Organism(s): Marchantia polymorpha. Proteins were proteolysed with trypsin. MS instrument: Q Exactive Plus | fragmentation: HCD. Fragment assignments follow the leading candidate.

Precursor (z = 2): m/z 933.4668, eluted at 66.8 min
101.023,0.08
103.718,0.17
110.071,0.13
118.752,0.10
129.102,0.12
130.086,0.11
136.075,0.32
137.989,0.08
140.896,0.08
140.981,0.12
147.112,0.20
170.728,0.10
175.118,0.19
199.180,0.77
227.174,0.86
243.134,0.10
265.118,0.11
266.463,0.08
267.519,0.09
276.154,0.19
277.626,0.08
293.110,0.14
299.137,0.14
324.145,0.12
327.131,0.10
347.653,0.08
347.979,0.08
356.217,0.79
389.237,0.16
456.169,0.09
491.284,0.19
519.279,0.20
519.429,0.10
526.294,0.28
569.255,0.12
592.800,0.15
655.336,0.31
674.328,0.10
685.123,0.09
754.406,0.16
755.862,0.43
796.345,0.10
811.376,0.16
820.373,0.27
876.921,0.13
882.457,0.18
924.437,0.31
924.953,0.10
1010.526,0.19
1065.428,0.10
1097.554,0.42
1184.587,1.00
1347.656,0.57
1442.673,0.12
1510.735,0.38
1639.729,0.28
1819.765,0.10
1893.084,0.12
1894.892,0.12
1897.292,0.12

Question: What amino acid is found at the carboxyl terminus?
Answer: K, that is, lysine.

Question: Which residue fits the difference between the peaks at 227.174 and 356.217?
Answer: The interval measures 129.043 and matches glutamate (E), residue mass 129.043.

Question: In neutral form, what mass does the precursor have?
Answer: 1864.919 Da, where the mass equals 2 times (m/z − 1.00728).

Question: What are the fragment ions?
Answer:
110.07	imm(H)
129.10	y1-18
130.09	y1-17
136.08	imm(Y)
147.11	y1
199.18	a2
227.17	b2
243.13	int. LE
265.12	int. EY-28
276.15	y2
293.11	int. EY
299.14	int. YY-28
327.13	int. YY
356.22	b3
389.24	y3
491.28	a4
519.28	b4
526.29	y4
569.26	int. LEYY
592.80	y10^2
655.34	y5
674.33	y11^2
754.41	y6
755.86	y12^2
811.38	y13-18^2
820.37	y13^2
876.92	y14^2
882.46	y7
924.95	parent-17^2
1010.53	y8
1097.55	y9
1184.59	y10
1347.66	y11
1639.73	y13

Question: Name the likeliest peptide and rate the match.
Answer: LLEYYSSQQVEHLEK
Match probability: 99%

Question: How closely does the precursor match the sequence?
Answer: We calculate m/z 933.4676, so the error is -0.9 ppm.

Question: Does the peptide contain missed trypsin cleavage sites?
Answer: There are none.

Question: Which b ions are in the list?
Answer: b2, b3 and b4.